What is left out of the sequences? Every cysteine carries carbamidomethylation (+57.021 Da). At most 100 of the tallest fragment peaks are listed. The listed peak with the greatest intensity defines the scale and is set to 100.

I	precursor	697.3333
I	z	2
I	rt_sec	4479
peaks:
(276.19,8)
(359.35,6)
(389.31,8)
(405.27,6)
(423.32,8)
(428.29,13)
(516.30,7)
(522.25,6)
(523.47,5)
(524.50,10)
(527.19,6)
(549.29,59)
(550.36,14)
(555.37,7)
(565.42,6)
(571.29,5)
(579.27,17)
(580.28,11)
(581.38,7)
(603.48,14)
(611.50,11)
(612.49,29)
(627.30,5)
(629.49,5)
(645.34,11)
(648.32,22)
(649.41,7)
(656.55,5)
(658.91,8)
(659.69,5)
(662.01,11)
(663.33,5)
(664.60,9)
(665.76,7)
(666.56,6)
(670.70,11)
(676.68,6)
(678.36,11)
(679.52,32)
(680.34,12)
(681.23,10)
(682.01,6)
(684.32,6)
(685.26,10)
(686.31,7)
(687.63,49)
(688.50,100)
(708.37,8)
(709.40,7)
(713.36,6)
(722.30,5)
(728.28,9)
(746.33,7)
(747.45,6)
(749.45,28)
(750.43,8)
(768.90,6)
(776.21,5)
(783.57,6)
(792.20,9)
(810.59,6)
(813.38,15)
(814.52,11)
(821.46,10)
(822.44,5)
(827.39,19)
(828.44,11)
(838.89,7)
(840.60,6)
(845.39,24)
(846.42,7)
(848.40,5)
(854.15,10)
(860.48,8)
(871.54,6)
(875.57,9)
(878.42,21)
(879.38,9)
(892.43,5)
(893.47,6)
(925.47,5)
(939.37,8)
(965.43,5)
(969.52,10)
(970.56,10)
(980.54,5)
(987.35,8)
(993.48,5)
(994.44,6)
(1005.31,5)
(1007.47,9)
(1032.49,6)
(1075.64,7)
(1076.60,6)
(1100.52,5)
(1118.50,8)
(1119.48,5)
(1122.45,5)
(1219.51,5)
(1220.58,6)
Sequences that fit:
#1 GLTDEETVCLTR	very strong
PTMs: only the fixed ones
Molecular formula: C56H96N16O23S
Mass error: -2.5 ppm
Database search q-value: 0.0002
Precursor neutral mass: 1392.652 Da
Order taken from the database: G1-L2
Assignments: y2 = 276.19, y3 = 389.31, b5 = 516.30, y4 = 549.29, y4 13C = 550.36, y10^2 = 612.49, b6-H2O = 627.30, b6 = 645.34, y5 = 648.32, y5 13C = 649.41, parent-H2O^2 = 688.50, b7-H2O = 728.28, b7 = 746.33, y6 = 749.45, y6 13C = 750.43, b8-H2O = 827.39, b8-H2O 13C = 828.44, b8 = 845.39, b8 13C = 846.42, y7-H2O = 860.48, y7 = 878.42, y7 13C = 879.38, b9-H2O = 987.35, y8 = 1007.47, b10-H2O = 1100.52, b10 = 1118.50, b10 13C = 1119.48, y9 = 1122.45, b11 = 1219.51

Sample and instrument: The sample under study is from Magallana gigas. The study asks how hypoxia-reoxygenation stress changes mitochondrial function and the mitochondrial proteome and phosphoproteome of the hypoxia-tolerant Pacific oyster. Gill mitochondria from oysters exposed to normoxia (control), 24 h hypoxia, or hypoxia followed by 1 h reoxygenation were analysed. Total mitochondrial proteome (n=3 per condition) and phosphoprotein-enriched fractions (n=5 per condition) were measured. Sample conditions: material: gill mitochondria; extract: phosphoprotein-enriched mitochondrial proteins. Digestion protease: trypsin. The method of fragmentation was CID. Expect fragment mass errors of up to 0.5 m/z.